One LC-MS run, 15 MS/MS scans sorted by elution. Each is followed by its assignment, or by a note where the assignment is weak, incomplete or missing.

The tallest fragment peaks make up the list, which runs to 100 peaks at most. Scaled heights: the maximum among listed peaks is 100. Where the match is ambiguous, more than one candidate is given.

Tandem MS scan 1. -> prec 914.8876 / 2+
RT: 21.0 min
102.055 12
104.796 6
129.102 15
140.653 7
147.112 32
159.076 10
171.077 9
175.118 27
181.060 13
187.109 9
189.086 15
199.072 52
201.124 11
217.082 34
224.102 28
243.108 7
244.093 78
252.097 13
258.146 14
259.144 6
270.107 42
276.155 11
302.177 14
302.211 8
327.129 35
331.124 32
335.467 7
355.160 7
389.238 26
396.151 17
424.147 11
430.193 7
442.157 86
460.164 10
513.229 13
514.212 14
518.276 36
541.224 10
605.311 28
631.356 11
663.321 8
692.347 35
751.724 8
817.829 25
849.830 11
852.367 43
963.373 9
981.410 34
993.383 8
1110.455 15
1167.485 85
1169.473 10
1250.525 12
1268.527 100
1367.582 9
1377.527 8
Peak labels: a_1 (102.06) | y_1-H2O (129.10) | y_1 (147.11) | SA internal (159.08) | a_2 (189.09) | b_2-H2O (199.07) | VT internal (201.12) | b_2 (217.08) | AGD internal (244.09) | y_2-H2O (258.15) | b_3-H2O (270.11) | y_2 (276.16) | b_4-H2O (327.13) | SAGD internal (331.12) | y_3 (389.24) | b_5-H2O (442.16) | b_5 (460.16) | y_4 (518.28) | b_6-H2O (541.22) | y_5 (605.31) | y_6 (692.35) | y_7 (852.37) | y_8 (981.41) | y_9 (1110.46) | y_10 (1167.49) | y_11-H2O (1250.53) | y_11 (1268.53) | y_12 (1367.58)
Best match: ESAGDVTGEEC(cam)SSELEK isolated at M+2 (high)
Monoisotopic mass: 1825.7524 Da | Share of listed intensity explained: 74% | Backbone bonds with an ion: 13 of 16 | Protein match: Uncharacterized protein (PHATRDRAFT_46323, B7G0U2)

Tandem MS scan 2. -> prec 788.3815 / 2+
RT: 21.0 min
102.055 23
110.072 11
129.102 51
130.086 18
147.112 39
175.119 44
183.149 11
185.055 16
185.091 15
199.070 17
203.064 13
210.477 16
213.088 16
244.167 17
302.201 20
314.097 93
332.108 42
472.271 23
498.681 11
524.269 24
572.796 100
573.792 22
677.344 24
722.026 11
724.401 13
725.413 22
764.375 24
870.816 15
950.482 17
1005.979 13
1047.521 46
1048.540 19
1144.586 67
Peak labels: immonium E (102.06) | y_1-H2O (129.10) | y_1-NH3 (130.09) | y_1 (147.11) | b_2-H2O (185.06) | PS internal (185.09) | b_2 (203.06) | b_3-H2O (314.10) | b_3 (332.11) | y_11^2 (524.27) | y_12^2 (572.80) | y_7 (677.34) | y_8 (764.38) | y_10 (950.48) | y_11 (1047.52) | y_12 (1144.59)
Best match: DSEVPPSVSPTSASSK isolated at M+1 (high)
Monoisotopic mass: 1573.7471 Da | Share of listed intensity explained: 67% | Backbone bonds with an ion: 8 of 15 | Protein match: Secreted protein (PHATR_46711, B5Y3J5)

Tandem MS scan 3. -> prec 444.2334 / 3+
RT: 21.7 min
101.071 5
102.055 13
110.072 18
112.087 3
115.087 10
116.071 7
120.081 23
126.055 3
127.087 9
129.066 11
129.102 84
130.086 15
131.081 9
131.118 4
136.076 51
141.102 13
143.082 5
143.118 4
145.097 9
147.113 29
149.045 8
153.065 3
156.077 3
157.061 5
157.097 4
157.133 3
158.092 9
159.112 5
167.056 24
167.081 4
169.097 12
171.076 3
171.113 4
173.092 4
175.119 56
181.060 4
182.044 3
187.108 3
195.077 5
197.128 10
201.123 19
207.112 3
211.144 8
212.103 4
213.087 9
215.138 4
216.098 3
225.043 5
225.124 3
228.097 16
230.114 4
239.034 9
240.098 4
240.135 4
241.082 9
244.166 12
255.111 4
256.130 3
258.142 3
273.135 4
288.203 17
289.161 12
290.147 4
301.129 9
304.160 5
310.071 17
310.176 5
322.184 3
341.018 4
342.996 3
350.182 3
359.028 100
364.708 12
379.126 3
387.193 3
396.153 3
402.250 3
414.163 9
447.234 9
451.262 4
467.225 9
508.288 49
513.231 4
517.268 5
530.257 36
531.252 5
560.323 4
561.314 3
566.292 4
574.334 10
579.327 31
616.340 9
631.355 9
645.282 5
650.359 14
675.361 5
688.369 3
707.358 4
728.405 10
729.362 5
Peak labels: a_1 (101.07) | immonium E (102.06) | immonium H (110.07) | y_1-H2O (129.10) | y_1-NH3 (130.09) | immonium Y (136.08) | y_1 (147.11) | a_2 (230.11) | b_2-H2O (240.10) | b_2-NH3 (241.08) | y_2 (310.18) | y_6^2 (364.71) | b_4-H2O (414.16) | y_3 (447.23) | b_5-H2O (513.23) | y_4 (560.32) | y_5 (631.36) | y_6 (728.41)
Best match: QESSVAPALHYK isolated at M+1 (fairly high)
Monoisotopic mass: 1328.6725 Da | Share of listed intensity explained: 27% | Backbone bonds with an ion: 6 of 11 | Protein match: PI31 proteasome regulator N-terminal domain-containing protein (PTTT1_LOCUS53658, A0A8J9X9A2)

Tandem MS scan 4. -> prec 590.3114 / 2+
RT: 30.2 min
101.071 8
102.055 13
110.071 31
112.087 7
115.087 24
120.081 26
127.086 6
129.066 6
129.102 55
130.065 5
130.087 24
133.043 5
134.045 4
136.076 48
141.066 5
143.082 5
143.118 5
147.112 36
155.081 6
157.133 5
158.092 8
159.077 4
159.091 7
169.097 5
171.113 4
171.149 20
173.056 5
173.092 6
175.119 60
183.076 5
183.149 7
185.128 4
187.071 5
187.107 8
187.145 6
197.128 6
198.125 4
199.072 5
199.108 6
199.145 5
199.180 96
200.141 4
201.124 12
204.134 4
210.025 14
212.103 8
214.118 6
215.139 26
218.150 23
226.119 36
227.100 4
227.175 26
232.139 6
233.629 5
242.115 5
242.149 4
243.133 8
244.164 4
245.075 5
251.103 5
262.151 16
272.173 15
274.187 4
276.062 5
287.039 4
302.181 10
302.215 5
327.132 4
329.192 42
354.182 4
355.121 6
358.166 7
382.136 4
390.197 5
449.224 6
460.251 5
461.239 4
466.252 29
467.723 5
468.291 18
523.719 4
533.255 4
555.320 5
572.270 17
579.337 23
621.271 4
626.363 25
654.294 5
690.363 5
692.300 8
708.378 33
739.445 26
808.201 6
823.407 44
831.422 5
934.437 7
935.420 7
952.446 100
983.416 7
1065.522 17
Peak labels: immonium E (102.06) | immonium H (110.07) | immonium R-NH3 (112.09) | GP-CO internal (127.09) | GP internal (155.08) | y_1-NH3 (158.09) | y_1 (175.12) | a_2 (199.18) | LE-CO internal (215.14) | b_2 (227.18) | LE internal (243.13) | ED internal (245.08) | y_2 (272.17) | y_3 (329.19) | y_4-NH3 (449.22) | y_4 (466.25) | y_8-H2O^2 (467.72) | y_5 (579.34) | y_6-H2O (690.36) | y_6 (708.38) | y_7 (823.41) | y_8-H2O (934.44) | y_8-NH3 (935.42) | y_8 (952.45) | y_9 (1065.52)
Best match: LLEDELHGPR isolated at M+1 (high)
Monoisotopic mass: 1177.6091 Da | Share of listed intensity explained: 46% | Backbone bonds with an ion: 9 of 9 | Protein match: GYF domain-containing protein (PTTT1_LOCUS45594, A0A8J9SV53)

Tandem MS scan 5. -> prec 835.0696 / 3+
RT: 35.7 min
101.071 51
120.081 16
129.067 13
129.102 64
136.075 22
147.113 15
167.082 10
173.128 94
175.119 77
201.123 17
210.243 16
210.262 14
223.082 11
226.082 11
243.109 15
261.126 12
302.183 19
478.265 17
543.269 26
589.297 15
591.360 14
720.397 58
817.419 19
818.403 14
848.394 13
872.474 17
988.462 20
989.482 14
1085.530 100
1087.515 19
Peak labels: immonium Q (101.07) | a_2 (173.13) | y_1 (175.12) | b_2 (201.12) | QN internal (243.11) | IM(ox) internal (261.13) | y_10^2 (543.27) | y_7 (817.42) | y_10 (1085.53) | y_19^2 (1087.52)
Best match: SLQNQDIM(ox)DKDLPGNNSAEQLR isolated at M+1 (fairly high)
Monoisotopic mass: 2501.1816 Da | Share of listed intensity explained: 52% | Backbone bonds with an ion: 5 of 21 | Protein match: Nucleoprotein TPR/MLP1 domain-containing protein (PHATRDRAFT_35556, B7FZR5)

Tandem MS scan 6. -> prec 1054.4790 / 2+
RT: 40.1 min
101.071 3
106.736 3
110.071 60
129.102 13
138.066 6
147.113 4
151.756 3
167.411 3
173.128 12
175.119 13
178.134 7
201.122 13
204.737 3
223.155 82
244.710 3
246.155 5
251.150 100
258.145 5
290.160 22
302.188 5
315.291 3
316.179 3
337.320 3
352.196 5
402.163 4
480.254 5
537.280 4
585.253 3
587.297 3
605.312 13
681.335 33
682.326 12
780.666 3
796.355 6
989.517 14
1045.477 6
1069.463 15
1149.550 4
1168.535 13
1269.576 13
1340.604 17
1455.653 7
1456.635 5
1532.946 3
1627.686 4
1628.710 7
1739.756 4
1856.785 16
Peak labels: immonium Q (101.07) | immonium H (110.07) | TV-CO internal (173.13) | y_1 (175.12) | TV internal (201.12) | a_2 (223.16) | b_2 (251.15) | b_3 (352.20) | TQGD internal (402.16) | b_4 (480.25) | b_5 (537.28) | y_6 (681.34) | y_7 (796.36) | parent-NH3^2 (1045.48) | y_9 (1069.46) | y_10 (1168.54) | y_11 (1269.58) | y_12 (1340.60) | y_13 (1455.65) | b_15 (1627.69) | y_17 (1856.79)
Best match: HLTQGDDATVC(cam)IDNSSAFR isolated at M+1 (high)
Monoisotopic mass: 2105.9436 Da | Share of listed intensity explained: 73% | Backbone bonds with an ion: 13 of 18 | Protein match: aspartate-semialdehyde dehydrogenase (PHATRDRAFT_10757, B7FUX7)

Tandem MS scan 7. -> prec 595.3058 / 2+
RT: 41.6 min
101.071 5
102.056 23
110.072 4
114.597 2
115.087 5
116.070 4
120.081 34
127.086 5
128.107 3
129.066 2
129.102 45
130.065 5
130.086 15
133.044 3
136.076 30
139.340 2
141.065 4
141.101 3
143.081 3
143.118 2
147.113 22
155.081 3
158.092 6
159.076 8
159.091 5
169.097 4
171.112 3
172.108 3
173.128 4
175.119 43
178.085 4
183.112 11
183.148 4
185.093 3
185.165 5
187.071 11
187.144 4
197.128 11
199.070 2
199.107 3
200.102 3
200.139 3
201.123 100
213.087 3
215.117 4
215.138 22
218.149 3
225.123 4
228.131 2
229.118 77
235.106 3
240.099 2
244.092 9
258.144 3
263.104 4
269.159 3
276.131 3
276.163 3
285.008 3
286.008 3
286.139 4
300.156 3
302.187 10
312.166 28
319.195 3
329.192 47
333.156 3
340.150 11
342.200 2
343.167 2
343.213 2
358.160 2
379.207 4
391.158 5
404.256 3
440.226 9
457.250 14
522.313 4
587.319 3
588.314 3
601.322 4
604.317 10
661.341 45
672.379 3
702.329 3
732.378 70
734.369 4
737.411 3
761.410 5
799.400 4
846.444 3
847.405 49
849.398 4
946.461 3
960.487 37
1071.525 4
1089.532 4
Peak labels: immonium Q (101.07) | immonium E (102.06) | immonium F (120.08) | PG-CO internal (127.09) | AG internal (129.07) | PG internal (155.08) | y_1-NH3 (158.09) | DA-CO internal (159.08) | y_1 (175.12) | DA internal (187.07) | a_2 (201.12) | b_2 (229.12) | DAG internal (244.09) | FQ internal (276.13) | LDA internal (300.16) | y_3-NH3 (312.17) | y_3 (329.19) | GFQ internal (333.16) | ELD-H2O internal (340.15) | b_3 (342.20) | ELD internal (358.16) | DAGF internal (391.16) | y_4-NH3 (440.23) | y_4 (457.25) | y_5 (604.32) | y_6 (661.34) | y_7 (732.38) | y_8 (847.41) | y_9 (960.49) | y_10-H2O (1071.53) | y_10 (1089.53)
Best match: VELDAGFQPGR isolated at M+1 (high)
Monoisotopic mass: 1187.5935 Da | Share of listed intensity explained: 65% | Backbone bonds with an ion: 9 of 10 | Protein match: Nuclear cap-binding protein subunit 2 (PTTT1_LOCUS7981, A0A8J9S148)

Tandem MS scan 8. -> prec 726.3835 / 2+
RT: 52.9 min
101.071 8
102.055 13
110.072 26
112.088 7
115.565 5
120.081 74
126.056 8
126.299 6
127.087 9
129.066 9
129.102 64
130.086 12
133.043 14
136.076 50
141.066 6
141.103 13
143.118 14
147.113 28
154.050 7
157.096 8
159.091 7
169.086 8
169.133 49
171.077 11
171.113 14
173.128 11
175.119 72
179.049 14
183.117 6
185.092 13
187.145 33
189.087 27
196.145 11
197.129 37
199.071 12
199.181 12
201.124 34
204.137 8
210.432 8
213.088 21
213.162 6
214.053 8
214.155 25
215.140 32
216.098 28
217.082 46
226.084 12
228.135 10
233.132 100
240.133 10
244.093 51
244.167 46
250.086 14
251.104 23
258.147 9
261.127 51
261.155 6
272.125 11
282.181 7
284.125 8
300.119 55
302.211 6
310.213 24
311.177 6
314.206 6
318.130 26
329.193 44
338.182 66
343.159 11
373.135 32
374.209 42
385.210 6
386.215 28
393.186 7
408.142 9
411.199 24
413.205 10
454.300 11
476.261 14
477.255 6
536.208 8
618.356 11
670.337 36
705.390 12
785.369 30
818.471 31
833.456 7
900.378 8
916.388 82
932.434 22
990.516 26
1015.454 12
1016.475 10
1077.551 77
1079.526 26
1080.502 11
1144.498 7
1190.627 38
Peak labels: immonium R-NH3 (112.09) | y_1 (175.12) | b_2-CH4SO (197.13) | a_2 (233.13) | ISG-H2O internal (240.13) | ISG internal (258.15) | b_2 (261.13) | b_3-CH4SO (310.21) | LIS internal (314.21) | b_3 (374.21) | y_6 (618.36) | y_7 (705.39) | y_8 (818.47) | y_10 (990.52) | y_11 (1077.55) | y_12 (1190.63)
Best match: M(ox)LISGDISSGSIVR isolated at M+1 (high)
Monoisotopic mass: 1449.7497 Da | Share of listed intensity explained: 25% | Backbone bonds with an ion: 7 of 13 | Protein match: Clp R domain-containing protein (PHATRDRAFT_51134, B7G704)

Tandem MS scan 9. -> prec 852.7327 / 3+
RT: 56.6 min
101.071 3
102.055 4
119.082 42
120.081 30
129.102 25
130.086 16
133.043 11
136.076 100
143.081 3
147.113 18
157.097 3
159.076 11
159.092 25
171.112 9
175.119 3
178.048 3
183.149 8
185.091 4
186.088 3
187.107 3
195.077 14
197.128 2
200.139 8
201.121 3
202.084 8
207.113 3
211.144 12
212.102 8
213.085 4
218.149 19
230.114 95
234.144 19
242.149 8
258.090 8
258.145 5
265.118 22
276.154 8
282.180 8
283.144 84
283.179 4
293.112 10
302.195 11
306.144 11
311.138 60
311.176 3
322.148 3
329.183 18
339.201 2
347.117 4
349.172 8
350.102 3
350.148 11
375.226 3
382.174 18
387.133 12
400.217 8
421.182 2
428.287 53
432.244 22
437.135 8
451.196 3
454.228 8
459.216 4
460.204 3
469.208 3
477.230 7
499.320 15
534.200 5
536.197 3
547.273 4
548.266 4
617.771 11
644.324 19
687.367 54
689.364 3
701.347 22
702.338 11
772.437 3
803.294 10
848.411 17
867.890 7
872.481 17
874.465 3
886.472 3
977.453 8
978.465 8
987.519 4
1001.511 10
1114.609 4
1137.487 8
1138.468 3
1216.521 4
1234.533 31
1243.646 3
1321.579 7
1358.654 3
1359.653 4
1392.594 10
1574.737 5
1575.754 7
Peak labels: immonium Q (101.07) | immonium E (102.06) | y_1-H2O (129.10) | y_1-NH3 (130.09) | immonium C(cam) (133.04) | immonium Y (136.08) | y_1 (147.11) | immonium W (159.09) | b_2-H2O (212.10) | b_2-NH3 (213.09) | b_2 (230.11) | y_2 (234.14) | VAA internal (242.15) | AAY internal (306.14) | b_3-H2O (311.18) | b_3 (329.18) | PIQ internal (339.20) | y_3 (349.17) | b_4 (400.22) | b_5-NH3 (454.23) | y_4-H2O (459.22) | y_4-NH3 (460.20) | y_4 (477.23) | y_6 (687.37) | y_15^2 (867.89) | y_8 (872.48) | y_9 (1001.51) | y_10 (1114.61) | y_11 (1243.65) | y_12 (1358.65) | y_12 13C (1359.65) | y_14 (1574.74) | y_14 13C (1575.75)
Best match: TQVAAYWC(cam)SEDELEGKPIQDSK isolated at M+2 (high)
Monoisotopic mass: 2553.1693 Da | Share of listed intensity explained: 40% | Backbone bonds with an ion: 15 of 21 | Protein match: Elongation factor 1-gamma (PHATRDRAFT_26176, B7FUD3)

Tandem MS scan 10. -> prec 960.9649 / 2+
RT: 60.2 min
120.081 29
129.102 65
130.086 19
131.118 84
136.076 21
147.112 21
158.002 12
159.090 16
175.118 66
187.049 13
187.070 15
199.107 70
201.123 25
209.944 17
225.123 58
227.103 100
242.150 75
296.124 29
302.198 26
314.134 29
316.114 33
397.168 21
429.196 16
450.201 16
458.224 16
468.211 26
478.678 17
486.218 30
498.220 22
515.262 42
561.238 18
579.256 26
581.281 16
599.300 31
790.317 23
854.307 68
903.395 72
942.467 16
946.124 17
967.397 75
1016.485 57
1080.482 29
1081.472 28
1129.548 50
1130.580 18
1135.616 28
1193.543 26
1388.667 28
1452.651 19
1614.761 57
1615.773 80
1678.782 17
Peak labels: y_1 (175.12) | b_2-NH3 (225.12) | b_2 (242.15) | PES-H2O internal (296.12) | PES internal (314.13) | PESTA internal (486.22) | y_4-H2O (561.24) | y_4 (579.26) | PESTAL internal (599.30) | y_6-CH4SO (790.32) | y_6 (854.31) | y_7-CH4SO (903.40) | y_7 (967.40) | y_8-CH4SO (1016.49) | y_8 (1080.48) | y_14 (1678.78)
Best match: LQPESTALLLC(cam)DM(ox)QER isolated at M+1 (fairly high)
Monoisotopic mass: 1918.9128 Da | Share of listed intensity explained: 38% | Backbone bonds with an ion: 6 of 15 | Protein match: Isochorismatase-like domain-containing protein (PTTT1_LOCUS13558, A0A8J9T9B2)

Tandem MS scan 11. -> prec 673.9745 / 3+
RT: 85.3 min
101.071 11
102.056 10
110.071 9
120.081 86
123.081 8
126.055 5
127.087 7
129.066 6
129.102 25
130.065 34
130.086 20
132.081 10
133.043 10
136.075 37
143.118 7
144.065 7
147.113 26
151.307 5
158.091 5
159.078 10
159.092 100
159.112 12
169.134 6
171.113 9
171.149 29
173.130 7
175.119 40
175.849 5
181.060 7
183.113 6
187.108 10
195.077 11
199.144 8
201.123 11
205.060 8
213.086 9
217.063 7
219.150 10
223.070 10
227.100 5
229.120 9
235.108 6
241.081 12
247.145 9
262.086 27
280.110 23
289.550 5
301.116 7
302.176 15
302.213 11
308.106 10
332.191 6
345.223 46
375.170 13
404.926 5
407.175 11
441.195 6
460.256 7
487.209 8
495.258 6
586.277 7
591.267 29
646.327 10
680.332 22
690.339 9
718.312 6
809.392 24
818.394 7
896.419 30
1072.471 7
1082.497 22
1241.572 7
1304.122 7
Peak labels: immonium Q (101.07) | immonium Y (136.08) | y_1-NH3 (158.09) | immonium W (159.09) | y_1 (175.12) | b_2 (262.09) | y_3 (345.22) | b_3 (375.17) | y_4 (460.26) | y_5 (646.33) | y_6 (809.39) | y_7 (896.42) | y_8 (1082.50)
Best match: M(ox)NIDTDTQWSYWDGLR isolated at M+3 (fairly high)
Monoisotopic mass: 2015.8683 Da | Share of listed intensity explained: 34% | Backbone bonds with an ion: 9 of 15 | Protein match: fructose-bisphosphate aldolase (Fba3, B7G4R3)

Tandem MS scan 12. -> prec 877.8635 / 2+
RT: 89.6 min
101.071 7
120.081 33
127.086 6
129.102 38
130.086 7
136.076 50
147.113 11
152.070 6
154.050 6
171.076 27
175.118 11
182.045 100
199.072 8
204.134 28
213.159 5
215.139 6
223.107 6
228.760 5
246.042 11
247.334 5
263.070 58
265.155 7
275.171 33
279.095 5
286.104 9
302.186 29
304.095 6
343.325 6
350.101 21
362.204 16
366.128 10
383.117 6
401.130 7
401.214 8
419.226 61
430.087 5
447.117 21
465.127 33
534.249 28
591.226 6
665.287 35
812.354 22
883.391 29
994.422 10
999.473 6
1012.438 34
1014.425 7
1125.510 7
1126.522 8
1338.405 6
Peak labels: immonium F (120.08) | y_1-H2O (129.10) | y_1-NH3 (130.09) | immonium Y (136.08) | y_1 (147.11) | b_2-CH4SO (199.07) | y_2 (204.13) | b_2 (263.07) | y_3 (275.17) | DY internal (279.10) | b_3-CH4SO (286.10) | MN(deam)G internal (304.10) | b_3 (350.10) | y_4 (362.20) | SDY internal (366.13) | b_4-CH4SO (401.13) | y_5-H2O (401.21) | y_5 (419.23) | b_4-H2O (447.12) | b_4 (465.13) | y_6 (534.25) | y_7 (665.29) | y_8 (812.35) | y_9 (883.39) | y_10-H2O (994.42) | y_10 (1012.44) | y_11 (1125.51) | y_11 13C (1126.52)
Best match: DM(ox)SDYIEAFMN(deam)GSAGK isolated at M+2 (fairly high)
Monoisotopic mass: 1751.7019 Da | Share of listed intensity explained: 70% | Backbone bonds with an ion: 14 of 15 | Protein match: GLNA, glutamine synthase (GLNA, B7G6Q6)

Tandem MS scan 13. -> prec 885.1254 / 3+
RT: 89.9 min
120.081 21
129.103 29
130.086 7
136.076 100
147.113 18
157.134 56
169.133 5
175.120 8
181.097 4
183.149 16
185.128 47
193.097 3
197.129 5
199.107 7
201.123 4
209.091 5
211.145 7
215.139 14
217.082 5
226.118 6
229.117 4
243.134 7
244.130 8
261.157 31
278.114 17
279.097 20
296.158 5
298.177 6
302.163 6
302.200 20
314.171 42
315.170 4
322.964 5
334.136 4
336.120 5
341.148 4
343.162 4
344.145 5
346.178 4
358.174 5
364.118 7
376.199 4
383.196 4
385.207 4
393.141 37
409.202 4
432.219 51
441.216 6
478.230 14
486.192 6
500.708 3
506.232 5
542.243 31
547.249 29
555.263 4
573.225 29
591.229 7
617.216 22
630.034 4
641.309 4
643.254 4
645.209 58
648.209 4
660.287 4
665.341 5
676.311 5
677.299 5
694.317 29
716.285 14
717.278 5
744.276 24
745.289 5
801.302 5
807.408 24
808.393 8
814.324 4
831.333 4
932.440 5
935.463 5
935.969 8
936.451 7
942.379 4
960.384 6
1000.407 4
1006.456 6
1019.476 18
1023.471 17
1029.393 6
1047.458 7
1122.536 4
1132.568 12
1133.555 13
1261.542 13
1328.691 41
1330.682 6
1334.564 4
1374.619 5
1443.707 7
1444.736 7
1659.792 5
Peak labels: immonium Y (136.08) | a_2 (157.13) | y_1 (175.12) | b_2 (185.13) | b_3-H2O (296.16) | PLS internal (298.18) | b_3 (314.17) | y_3 (441.22) | PLSED internal (542.24) | y_4 (555.26) | y_7 (932.44) | y_16^2 (935.46) | y_16^2 13C (935.97) | y_8 (1019.48) | y_9 (1132.57) | y_11 (1328.69) | y_12 (1443.71) | y_14 (1659.79)
Best match: AIEIASPTPLSEDPVLSTYINHER isolated at M+1 (high)
Monoisotopic mass: 2651.3443 Da | Share of listed intensity explained: 32% | Backbone bonds with an ion: 12 of 23 | Protein match: RRM domain-containing protein (PTTT1_LOCUS52122, A0A8J9TES8)

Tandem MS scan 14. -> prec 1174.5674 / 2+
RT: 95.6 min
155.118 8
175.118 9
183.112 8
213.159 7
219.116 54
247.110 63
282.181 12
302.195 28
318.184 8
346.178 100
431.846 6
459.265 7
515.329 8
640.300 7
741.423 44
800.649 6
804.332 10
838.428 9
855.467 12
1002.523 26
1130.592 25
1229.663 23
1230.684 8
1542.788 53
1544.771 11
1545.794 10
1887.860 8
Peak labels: y_1 (175.12) | b_2-CH4SO (183.11) | VI internal (213.16) | a_2 (219.12) | b_2 (247.11) | b_3-CH4SO (282.18) | a_3 (318.18) | b_3 (346.18) | b_4 (459.27) | y_4 (515.33) | y_6 (741.42) | b_7 (804.33) | y_7 (855.47) | y_8 (1002.52) | y_9 (1130.59) | y_10 (1229.66) | y_13 (1542.79) | y_16 (1887.86)
Best match: M(ox)VVIDDDPSEVQFNPENLIR isolated at M+2 (high)
Monoisotopic mass: 2345.1209 Da | Share of listed intensity explained: 84% | Backbone bonds with an ion: 11 of 19 | Protein match: Mitochondrial import inner membrane translocase subunit TIM50 (PTTT1_LOCUS1416, A0A8J9X0N9)

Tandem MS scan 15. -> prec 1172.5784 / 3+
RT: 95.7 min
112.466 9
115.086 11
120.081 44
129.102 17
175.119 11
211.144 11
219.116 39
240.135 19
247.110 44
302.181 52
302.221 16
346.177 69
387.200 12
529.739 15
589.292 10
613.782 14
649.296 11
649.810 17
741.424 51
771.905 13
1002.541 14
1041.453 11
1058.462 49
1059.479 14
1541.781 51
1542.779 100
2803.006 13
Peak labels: immonium F (120.08) | y_1-H2O (129.10) | b_2 (211.14) | PAA internal (240.14) | PAAF internal (387.20) | b_10-NH3 (1041.45) | b_10 (1058.46) | y_13 (1541.78) | y_13 13C (1542.78)
Best match: IPSGQM(ox)WAGNPAAFVSELTPDEKEDIQQQALK isolated at M+1 (low)

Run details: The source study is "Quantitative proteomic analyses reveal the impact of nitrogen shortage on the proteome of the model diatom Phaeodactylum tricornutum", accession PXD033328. Sample from Phaeodactylum tricornutum. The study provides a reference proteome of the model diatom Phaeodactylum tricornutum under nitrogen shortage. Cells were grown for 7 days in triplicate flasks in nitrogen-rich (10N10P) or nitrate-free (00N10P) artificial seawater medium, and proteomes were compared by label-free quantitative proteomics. 20 µg protein stacked in NuPAGE gel, in-gel trypsin digestion, tip-based strong cation exchange into 4 fractions, C18 desalting; nanoLC (Reprosil C18, 140 min gradient) on Q Exactive HF, data-dependent MS/MS. Experimental condition: strain: Pt1 CCMP2561; material: cells; time: 7 days. Proteins were digested with trypsin. Mass spectrometer Q Exactive HF, fragmentation HCD.